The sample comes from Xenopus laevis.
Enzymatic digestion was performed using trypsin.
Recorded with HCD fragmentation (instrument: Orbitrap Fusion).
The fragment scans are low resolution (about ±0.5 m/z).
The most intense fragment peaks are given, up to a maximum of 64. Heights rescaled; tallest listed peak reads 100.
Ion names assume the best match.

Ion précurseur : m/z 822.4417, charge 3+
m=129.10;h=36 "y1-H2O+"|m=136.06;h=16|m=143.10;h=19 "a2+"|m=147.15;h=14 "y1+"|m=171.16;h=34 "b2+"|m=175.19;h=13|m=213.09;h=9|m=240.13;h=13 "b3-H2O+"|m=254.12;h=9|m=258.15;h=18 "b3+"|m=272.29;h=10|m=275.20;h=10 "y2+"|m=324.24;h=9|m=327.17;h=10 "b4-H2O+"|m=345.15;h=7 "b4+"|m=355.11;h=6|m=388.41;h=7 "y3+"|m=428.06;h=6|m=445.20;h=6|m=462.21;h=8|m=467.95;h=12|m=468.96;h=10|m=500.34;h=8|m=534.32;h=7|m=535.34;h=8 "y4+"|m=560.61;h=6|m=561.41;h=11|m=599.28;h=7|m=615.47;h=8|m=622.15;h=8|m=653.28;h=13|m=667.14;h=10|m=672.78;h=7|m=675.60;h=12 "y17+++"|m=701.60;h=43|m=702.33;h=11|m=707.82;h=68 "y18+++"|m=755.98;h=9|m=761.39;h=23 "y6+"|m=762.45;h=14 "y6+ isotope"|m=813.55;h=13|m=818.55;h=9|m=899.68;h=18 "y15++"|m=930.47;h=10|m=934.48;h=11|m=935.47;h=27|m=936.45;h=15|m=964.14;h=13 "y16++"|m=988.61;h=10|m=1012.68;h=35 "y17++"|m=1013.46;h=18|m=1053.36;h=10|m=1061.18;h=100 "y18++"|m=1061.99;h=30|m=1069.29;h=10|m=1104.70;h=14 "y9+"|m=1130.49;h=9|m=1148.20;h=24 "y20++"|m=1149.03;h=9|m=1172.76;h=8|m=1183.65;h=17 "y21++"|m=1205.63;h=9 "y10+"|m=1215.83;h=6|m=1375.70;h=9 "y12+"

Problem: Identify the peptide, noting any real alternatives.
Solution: VASSPPEFQFGLTNKTPEFLKK
Posterior probability: 0.99

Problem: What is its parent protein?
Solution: Elongation factor 1-gamma-B (eef1g-b, Q91375), residues 31 to 52 (other genes whose proteins hold it: 3).

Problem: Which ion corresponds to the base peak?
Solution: Identity of m/z 1061.18: y18++ - the last 18 residues (PPEFQFGLTNKTPEFLKK), charge 2+.

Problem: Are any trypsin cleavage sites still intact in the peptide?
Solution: Missed after K15 and K21; count 2.

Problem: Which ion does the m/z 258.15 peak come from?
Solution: m/z 258.15 is due to b3+, that is, the first 3 residues (VAS), charge 1+.